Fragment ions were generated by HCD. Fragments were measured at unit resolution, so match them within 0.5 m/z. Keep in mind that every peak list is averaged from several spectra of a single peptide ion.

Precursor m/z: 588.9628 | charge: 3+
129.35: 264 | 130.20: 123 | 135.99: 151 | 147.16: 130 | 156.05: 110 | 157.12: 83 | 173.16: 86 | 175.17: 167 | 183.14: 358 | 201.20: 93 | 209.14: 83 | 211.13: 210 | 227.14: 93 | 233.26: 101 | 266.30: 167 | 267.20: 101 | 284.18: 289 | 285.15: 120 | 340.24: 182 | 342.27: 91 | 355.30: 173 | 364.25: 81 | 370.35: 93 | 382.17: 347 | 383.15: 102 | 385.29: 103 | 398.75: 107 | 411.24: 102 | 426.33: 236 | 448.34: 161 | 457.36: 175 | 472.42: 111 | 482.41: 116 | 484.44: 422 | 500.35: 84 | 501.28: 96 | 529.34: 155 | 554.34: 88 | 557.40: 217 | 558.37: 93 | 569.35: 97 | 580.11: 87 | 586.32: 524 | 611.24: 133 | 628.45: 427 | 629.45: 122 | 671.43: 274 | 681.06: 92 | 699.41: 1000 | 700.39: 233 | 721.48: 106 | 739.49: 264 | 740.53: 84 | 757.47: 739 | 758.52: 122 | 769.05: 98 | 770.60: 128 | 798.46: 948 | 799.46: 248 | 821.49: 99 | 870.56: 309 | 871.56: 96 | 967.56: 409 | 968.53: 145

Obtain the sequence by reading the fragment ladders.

The 3+ precursor at m/z 588.9628 corresponds to a neutral mass of 1763.867 Da.

From a start of water plus a proton (19.018), the y ions read from the C-terminal end:
y1 147.16: +128.14 = K/Q
y2 284.18: +137.02 = H
y3 355.30: +71.12 = A
y4 426.33: +71.03 = A
y5 557.40: +131.07 = M
y6 628.45: +71.05 = A
y7 757.47: +129.02 = E
y8 870.56: +113.09 = L/I
y9 967.56: +97.00 = P
The whole peptide (MH+) lies 797.31 above the last y ion, matching a gap, not read here

The b-ion series, read from the N-terminus, with a start of 1.007 (one proton):
b(n) 382.17: +381.16 = a gap, not read here
b(n) 529.34: +147.17 = F
b(n) 586.32: +56.98 = G
b(n) 699.41: +113.09 = L/I
b(n) 798.46: +99.05 = V

From these steps alone: (381.16 Da)FGLVPLEAMAAH(K/Q). L stands for leucine or isoleucine, which have the same mass.

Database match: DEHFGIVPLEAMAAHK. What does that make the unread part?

DEH accounts for the 381.16 gap (calc. 381.128).
The peptide's calculated mass is 1763.866 Da.

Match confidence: very high, 99%
What each peak is: {"699.41": "b6", "798.46": "b7", "757.47": "y7", "586.32": "b5", "628.45": "y6", "484.44": "y9 2+", "967.56": "y9", "382.17": "b3", "870.56": "y8", "284.18": "y2", "671.43": "a6", "739.49": "y7-H2O", "799.46": "b7 isotope", "426.33": "y4", "700.39": "b6 isotope", "557.40": "y5", "355.30": "y3", "266.30": "y2-H2O", "448.34": "b8 2+", "529.34": "b4", "968.53": "y9 isotope", "147.16": "y1", "629.45": "y6 isotope", "758.52": "y7 isotope", "383.15": "b3 isotope", "569.35": "b10 2+", "871.56": "y8 isotope", "501.28": "a4", "558.37": "y5 isotope", "227.14": "b2-H2O", "740.53": "y7-H2O isotope", "364.25": "b3-H2O"}